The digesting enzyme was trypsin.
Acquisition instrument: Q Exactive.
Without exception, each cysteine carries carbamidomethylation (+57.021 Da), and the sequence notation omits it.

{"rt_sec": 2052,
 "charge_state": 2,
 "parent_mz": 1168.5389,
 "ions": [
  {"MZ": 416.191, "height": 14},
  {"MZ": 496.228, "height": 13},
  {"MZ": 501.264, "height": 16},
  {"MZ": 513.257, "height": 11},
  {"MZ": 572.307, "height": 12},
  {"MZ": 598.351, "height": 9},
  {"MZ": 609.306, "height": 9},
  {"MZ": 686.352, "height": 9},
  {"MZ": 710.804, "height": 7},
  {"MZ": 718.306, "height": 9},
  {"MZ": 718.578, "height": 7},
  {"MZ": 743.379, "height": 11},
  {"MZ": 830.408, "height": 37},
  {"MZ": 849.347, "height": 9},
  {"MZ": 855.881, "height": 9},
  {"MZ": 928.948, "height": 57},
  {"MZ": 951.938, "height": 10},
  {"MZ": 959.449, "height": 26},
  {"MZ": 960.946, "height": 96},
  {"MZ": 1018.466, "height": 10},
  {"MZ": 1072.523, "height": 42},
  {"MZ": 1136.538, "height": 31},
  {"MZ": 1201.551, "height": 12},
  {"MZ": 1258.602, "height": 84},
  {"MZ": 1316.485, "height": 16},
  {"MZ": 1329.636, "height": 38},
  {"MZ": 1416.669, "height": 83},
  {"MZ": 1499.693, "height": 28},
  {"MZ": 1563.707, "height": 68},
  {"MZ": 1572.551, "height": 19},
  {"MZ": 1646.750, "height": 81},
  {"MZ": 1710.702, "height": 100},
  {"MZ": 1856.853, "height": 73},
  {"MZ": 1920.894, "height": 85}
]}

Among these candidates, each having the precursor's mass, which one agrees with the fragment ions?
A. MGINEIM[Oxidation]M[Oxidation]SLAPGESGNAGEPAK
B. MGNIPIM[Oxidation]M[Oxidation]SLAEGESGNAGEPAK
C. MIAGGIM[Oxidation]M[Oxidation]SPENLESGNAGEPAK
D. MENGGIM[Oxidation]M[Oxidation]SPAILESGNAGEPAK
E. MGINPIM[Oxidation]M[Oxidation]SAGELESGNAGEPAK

E, that is, MGINPIM[Oxidation]M[Oxidation]SAGELESGNAGEPAK. The b and y ion matches total 9 for A, 15 for B, 9 for C, 7 for D and 18 for E.

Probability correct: 99%
Assignments: 416.191 is b4 | 496.228 is b5-NH3 | 501.264 is y5 | 513.257 is b5 | 572.307 is y6 | 609.306 is b6-NH3 | 686.352 is y7 | 743.379 is y8 | 830.408 is y9 | 855.881 is y17 2+ | 928.948 is y19-CH4SO 2+ | 951.938 is y19-H2O 2+ | 959.449 is y10 | 960.946 is y19 2+ | 1072.523 is y11 | 1136.538 is p-CH4SO 2+ | 1201.551 is y12 | 1258.602 is y13 | 1329.636 is y14 | 1416.669 is y15 | 1563.707 is y16 | 1646.750 is y17-CH4SO | 1710.702 is y17 | 1920.894 is y19